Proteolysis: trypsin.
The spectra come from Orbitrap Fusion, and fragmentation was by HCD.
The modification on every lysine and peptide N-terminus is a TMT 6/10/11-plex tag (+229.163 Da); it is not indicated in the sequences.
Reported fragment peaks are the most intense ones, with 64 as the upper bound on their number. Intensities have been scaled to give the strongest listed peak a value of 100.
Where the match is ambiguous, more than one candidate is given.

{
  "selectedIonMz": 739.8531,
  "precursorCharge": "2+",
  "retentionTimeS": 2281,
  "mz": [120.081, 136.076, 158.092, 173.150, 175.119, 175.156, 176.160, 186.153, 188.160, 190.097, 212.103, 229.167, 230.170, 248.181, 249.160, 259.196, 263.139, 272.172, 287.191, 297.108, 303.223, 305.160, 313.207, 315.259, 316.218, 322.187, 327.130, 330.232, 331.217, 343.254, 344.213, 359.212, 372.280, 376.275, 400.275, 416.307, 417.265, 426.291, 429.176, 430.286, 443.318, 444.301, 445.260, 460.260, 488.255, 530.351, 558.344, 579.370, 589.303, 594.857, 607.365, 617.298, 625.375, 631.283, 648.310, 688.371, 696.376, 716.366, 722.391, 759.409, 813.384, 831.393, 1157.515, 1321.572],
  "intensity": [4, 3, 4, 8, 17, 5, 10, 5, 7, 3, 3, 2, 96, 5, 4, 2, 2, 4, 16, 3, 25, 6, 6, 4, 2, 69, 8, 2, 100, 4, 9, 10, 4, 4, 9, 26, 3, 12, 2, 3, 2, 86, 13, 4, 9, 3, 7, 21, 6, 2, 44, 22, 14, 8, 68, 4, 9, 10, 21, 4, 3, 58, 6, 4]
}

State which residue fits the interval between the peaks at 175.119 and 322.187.
The residue mass of phenylalanine (F) is 147.068, which matches the gap of 147.068.

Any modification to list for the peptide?
No, nothing to report.

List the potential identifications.
1. EEEVDPNDFR (high, 99%)

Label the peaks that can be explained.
{"331.217": "a1", "230.170": "cleaved tag", "322.187": "y2", "648.310": "y5", "831.393": "b5", "617.298": "b3", "175.119": "y1", "716.366": "b4", "359.212": "b1", "488.255": "b2", "631.283": "y5-NH3", "327.130": "int. DPN", "589.303": "a3", "1157.515": "b8", "305.160": "y2-NH3", "158.092": "y1-NH3", "460.260": "a2", "120.081": "immonium F", "688.371": "a4", "212.103": "int. PN", "813.384": "b5-H2O"}

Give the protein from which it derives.
Modifier of mdg4 (mod(mdg4), Q86B87), residues 585 to 594 (not unique: other genes encoding it, 1).

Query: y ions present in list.
y1, y2 and y5.

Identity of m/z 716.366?
The peak at m/z 716.366 is b4: the first 4 residues (EEEV), charge 1+.

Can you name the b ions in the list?
b1, b2, b3, b4, b5 and b8.